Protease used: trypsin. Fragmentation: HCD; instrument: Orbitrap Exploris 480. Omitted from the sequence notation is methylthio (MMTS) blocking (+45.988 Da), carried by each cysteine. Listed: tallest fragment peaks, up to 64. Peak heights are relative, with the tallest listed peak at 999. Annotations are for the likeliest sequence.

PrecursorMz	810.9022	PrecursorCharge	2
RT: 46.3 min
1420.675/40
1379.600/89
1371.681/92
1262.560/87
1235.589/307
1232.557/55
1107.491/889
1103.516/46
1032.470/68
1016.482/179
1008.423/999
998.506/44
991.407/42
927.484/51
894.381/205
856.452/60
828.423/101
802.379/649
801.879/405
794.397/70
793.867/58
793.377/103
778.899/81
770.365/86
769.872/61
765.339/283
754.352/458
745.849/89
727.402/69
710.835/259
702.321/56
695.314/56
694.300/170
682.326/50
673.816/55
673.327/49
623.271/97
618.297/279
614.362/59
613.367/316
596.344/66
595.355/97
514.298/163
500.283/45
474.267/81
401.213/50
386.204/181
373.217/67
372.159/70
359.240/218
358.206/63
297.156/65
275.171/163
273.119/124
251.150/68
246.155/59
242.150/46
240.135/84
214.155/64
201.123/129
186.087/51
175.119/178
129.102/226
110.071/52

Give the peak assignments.
175.119 = y(1) | 246.155 = y(2) | 359.240 = y(3) | 474.267 = y(4) | 694.300 = y(6) | 765.339 = y(7) | 894.381 = y(8) | 1008.423 = y(9) | 1107.491 = y(10) | 1235.589 = y(11) | 618.297 = y(11)(2+) | 682.326 = y(12)(2+) | 1420.675 = y(13) | 710.835 = y(13)(2+) | 754.352 = y(14)(2+) | 201.123 = b(2) | 386.204 = b(4) | 514.298 = b(5) | 613.367 = b(6) | 727.402 = b(7) | 856.452 = b(8) | 927.484 = b(9) | 1262.560 = b(12) | 673.327 = y(12)-18(2+) | 673.816 = y(12)-17(2+) | 702.321 = y(13)-17(2+) | 240.135 = b(3)-18 | 595.355 = b(6)-18 | 596.344 = b(6)-17 | 358.206 = a(4) | 802.379 = prec-17(2+) | 186.087 = internal-GQ | 273.119 = internal-SGQ | 401.213 = internal-SGQK

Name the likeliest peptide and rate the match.
ISGQKVNEAACDIAR - very high

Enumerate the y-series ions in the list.
y1, y2, y3, y4, y6, y7, y8, y9, y10, y11, y12, y13 and y14.

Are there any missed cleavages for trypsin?
Yes: after K5 (1 in all).

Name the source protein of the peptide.
Betaine--homocysteine S-methyltransferase 1 (Bhmt, O09171), residues 94 to 108 (other genes whose proteins hold it: 1).

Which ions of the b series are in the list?
b2, b4, b5, b6, b7, b8, b9 and b12.